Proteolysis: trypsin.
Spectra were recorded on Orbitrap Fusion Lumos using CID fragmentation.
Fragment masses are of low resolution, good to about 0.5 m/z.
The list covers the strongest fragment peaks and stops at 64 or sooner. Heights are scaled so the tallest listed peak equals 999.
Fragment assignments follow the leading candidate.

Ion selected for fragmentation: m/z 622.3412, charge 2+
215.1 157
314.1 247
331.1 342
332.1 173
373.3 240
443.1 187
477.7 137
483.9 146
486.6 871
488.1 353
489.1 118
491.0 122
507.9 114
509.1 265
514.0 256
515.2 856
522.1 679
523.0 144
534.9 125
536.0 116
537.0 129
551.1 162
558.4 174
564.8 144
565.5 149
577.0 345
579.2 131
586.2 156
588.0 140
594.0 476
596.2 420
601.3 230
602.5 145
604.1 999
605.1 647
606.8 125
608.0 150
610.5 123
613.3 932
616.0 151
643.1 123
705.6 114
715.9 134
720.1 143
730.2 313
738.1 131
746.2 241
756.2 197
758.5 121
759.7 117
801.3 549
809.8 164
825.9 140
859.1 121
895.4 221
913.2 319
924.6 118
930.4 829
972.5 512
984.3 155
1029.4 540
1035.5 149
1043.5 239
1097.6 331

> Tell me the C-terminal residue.
Lysine, written K.

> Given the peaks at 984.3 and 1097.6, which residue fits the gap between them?
The distance between the peaks is 113.3, which fits the residue mass of leucine or isoleucine (L/I), 113.1.

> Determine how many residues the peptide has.
Length: 11 residues.

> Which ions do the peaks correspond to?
[(373.3, "y3+"), (488.1, "y4+"), (601.3, "y5+"), (730.2, "y6+"), (801.3, "y7+"), (930.4, "y8+"), (1029.4, "y9+"), (515.2, "y9++"), (564.8, "y10++"), (215.1, "b2+"), (314.1, "b3+"), (443.1, "b4+"), (514.0, "b5+"), (643.1, "b6+"), (756.2, "b7+"), (984.3, "b9+"), (1097.6, "b10+"), (738.1, "b7-H2O+"), (613.3, "parent-H2O++"), (489.1, "y4+ isotope")]

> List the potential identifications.
DVVEAEIDILK (99%)

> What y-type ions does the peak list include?
y3, y4, y5, y6, y7, y8, y9 and y10.

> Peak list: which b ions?
b2, b3, b4, b5, b6, b7, b9 and b10.

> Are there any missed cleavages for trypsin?
Zero.